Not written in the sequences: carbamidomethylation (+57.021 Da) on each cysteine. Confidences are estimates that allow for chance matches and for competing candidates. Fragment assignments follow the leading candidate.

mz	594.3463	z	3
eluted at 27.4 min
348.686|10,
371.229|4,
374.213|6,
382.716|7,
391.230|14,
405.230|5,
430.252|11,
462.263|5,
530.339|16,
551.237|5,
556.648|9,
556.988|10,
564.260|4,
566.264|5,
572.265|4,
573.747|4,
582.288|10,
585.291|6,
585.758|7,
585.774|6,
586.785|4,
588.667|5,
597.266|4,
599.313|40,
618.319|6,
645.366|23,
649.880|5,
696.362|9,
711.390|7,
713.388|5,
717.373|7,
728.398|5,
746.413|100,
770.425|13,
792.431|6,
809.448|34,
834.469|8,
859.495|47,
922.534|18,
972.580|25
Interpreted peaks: {"348.686": "b6^2", "371.229": "b3", "405.230": "b7^2", "430.252": "y7^2", "530.339": "y4", "556.648": "y14^3", "582.288": "b5-NH3", "588.667": "p-NH3^3", "599.313": "b5", "645.366": "y5", "696.362": "b6", "728.398": "y6-H2O", "746.413": "y6", "770.425": "y13^2", "809.448": "b7", "834.469": "y14^2", "859.495": "y7", "922.534": "b8", "972.580": "y8"}
Shortlist:
  LKENNPLLITDLNRK	secure
Modifications: none
Formula: C78H137N23O24
Monoisotopic mass: 1780.0207 Da
Mass error: -2.0 ppm
Explained intensity: 75%
Backbone bonds with an ion: 10 of 14
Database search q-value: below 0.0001

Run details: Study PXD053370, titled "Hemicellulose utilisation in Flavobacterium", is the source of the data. Sample: Flavobacterium sp. F52. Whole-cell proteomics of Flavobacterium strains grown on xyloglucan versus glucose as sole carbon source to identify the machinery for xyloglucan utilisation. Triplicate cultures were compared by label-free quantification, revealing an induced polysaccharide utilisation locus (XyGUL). Conditions of this sample: strain: DSM2064 (UW101); material: whole cells; medium: minimal A medium with xyloglucan. Enzyme used for proteolysis: trypsin. Which instrument? Orbitrap Fusion.